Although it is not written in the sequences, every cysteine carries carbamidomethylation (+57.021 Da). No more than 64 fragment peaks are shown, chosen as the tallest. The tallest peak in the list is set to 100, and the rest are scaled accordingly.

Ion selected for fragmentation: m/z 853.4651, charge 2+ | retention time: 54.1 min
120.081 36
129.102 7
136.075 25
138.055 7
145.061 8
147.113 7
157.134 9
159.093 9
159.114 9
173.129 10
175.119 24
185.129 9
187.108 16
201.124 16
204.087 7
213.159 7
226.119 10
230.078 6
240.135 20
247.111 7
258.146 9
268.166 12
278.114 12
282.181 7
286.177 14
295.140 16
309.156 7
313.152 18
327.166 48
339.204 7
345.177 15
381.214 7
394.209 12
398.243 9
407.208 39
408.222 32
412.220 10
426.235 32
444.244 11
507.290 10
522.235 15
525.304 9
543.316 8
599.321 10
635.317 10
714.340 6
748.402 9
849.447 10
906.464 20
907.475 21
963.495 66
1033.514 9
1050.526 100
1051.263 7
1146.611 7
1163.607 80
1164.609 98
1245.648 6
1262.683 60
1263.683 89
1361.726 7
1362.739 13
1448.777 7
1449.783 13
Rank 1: GSISVVLSGGTLIDTMR
Confidence: 99%
Formula: C72H128N20O25S | Bonds covered: 14 of 16 | Protein match: Probable 6-phosphogluconolactonase (OLEA9_A114981, A0A8S0VNJ7) | Order not shown by the fragments: G1-S2, T15-M16
Labelled peaks: y1 = 175.12 | y3 = 407.21 | y4 = 522.24 | y5 = 635.32 | y6 = 748.40 | y7 = 849.45 | y8 = 906.46 | y9 = 963.50 | y10 = 1050.53 | y11 = 1163.61 | y12 = 1262.68 | y14 = 1448.78 | b2 = 145.06 | b3 = 258.15 | b4 = 345.18 | b5 = 444.24 | b6 = 543.32 | y12-17 = 1245.65 | b3-18 = 240.14 | b4-18 = 327.17 | b5-18 = 426.24 | b6-18 = 525.30 | internal SV-28 = 159.11 | internal SI-28 = 173.13 | internal SV = 187.11 | internal SI = 201.12 | internal VL = 213.16 | internal SVV-18 = 268.17 | internal SVV = 286.18 | y8 13C = 907.48 | y11 13C = 1164.61 | y12 13C = 1263.68

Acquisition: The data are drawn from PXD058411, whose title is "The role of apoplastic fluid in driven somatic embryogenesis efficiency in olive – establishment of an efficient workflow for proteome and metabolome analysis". The analysed material came from Olea europaea subsp. europaea. The protease here was trypsin. Instrument used: Orbitrap Exploris 240.